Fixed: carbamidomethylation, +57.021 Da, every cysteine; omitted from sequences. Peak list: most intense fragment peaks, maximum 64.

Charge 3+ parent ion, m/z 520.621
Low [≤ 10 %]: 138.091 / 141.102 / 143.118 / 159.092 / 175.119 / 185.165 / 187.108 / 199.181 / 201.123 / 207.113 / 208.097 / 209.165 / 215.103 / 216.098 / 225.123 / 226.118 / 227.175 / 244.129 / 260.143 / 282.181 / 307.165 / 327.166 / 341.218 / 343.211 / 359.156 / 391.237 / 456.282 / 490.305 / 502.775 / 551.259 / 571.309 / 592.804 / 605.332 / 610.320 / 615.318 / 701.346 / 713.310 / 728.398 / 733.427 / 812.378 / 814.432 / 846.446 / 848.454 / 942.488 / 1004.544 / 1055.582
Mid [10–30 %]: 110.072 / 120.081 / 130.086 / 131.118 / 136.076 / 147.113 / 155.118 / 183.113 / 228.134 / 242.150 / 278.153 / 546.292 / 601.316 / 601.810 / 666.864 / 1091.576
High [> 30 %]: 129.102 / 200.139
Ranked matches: {"NLLQSGVDKDVIMK": "99%"}
Bond coverage: 11 of 13 | Taxon: Aliivibrio salmonicida | Order taken from the database: N1-L2, G6-V7
Peak annotations:
y1-H2O+: 129.102
y1-NH3+: 130.086
y1+: 147.113
internal VD-CO: 187.108
internal LL-CO: 199.181
a2+: 200.139
internal VD: 215.103
internal QS: 216.098
internal LL: 227.175
b2+: 228.134
internal LQ: 242.150
internal DK: 244.129
y2-H2O+: 260.143
y2+: 278.153
b3+: 341.218
internal DKD: 359.156
y3+: 391.237
internal KDVI: 456.282
y4+: 490.305
y9++: 502.775
y10++: 546.292
y11-H2O++: 601.316
y11-NH3++: 601.810
y5+: 605.332
y11++: 610.320
y12++: 666.864
y6+: 733.427
y7+: 848.454
y9+: 1004.544
y10+: 1091.576

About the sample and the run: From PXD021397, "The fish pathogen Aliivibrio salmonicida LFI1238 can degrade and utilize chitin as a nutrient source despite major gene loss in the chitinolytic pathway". Species of origin: Aliivibrio salmonicida LFI1238. The peptides result from digestion with trypsin. Which instrument and fragmentation? Q Exactive and HCD.